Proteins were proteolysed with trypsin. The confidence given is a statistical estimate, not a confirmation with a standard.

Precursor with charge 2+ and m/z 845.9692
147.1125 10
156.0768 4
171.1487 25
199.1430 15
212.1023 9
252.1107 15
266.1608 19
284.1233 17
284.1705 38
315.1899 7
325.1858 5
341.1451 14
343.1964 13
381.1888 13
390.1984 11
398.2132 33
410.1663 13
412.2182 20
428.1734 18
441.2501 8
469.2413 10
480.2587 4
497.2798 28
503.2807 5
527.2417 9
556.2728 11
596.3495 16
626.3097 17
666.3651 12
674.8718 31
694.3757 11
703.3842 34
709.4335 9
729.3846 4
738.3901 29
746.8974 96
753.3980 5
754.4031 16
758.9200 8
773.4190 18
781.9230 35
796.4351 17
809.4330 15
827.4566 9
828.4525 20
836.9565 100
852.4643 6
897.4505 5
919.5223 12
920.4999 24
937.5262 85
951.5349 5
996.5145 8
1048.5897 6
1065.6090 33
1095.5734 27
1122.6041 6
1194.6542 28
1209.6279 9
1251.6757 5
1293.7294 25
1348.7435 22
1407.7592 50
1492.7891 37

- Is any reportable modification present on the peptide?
  Modifications to report: none.

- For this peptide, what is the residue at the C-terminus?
  Residue: lysine (K).

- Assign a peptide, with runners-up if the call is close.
  #1 VVSGPGEKPMIVVNHK: 99%

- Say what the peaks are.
  147.11,y1
171.15,a2
199.14,b2
212.10,internal GPG
252.11,internal NH
266.16,y2-H2O
284.12,internal PGE
284.17,y2
325.19,b4-H2O
341.15,internal GPGE
343.20,b4
381.19,y3-NH3
398.21,y3
412.22,internal PGEK
441.25,internal PMIV
480.26,y4-NH3
596.35,y5
626.31,b7
666.37,y12-NH3++
674.87,y12++
694.38,y13-H2O++
703.38,y13++
709.43,y6
738.39,y14-NH3++
746.90,y14++
754.40,b8
796.44,y15++
836.96,p-H2O++
920.50,y8-NH3
937.53,y8
1048.59,y9-NH3
1065.61,y9
1095.57,b11
1194.65,b12
1251.68,y11
1293.73,b13
1348.74,y12
1407.76,b14
1492.79,y14

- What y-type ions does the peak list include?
  y1, y2, y3, y5, y6, y8, y9, y11, y12, y13, y14 and y15.

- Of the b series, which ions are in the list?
  b2, b4, b7, b8, b11, b12, b13 and b14.

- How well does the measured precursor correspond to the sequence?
  The mass error is +0.1 ppm, as the calculated m/z is 845.9691.